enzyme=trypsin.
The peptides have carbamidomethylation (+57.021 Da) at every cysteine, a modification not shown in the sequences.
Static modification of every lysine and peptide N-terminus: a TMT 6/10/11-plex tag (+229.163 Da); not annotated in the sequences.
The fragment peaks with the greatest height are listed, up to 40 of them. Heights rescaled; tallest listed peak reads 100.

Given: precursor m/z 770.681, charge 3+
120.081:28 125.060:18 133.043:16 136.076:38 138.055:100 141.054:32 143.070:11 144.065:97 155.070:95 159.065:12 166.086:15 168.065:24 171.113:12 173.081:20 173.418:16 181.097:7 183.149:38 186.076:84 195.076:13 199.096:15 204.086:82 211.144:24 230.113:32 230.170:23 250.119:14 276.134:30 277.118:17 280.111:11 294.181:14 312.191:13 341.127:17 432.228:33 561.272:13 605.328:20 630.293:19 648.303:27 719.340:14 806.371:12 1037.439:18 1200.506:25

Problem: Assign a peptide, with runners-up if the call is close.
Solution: SDESASCAYPTCFPLTQF
ID confidence: 0.99

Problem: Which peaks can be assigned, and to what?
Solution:
m/z 136.076: imm Y
m/z 432.228: b2
m/z 276.134: y2-18
m/z 120.081: imm F
m/z 648.303: b4
m/z 1200.506: b9
m/z 230.170: whole tag
m/z 605.328: y5
m/z 630.293: b4-18
m/z 1037.439: b8
m/z 277.118: y2-17
m/z 133.043: imm C(cam)
m/z 166.086: y1
m/z 294.181: int PLT-18
m/z 719.340: b5
m/z 561.272: b3
m/z 312.191: int PLT
m/z 806.371: b6

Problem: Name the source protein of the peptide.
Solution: Prolow-density lipoprotein receptor-related protein 1 (LRP1, Q07954), residues 965 to 982.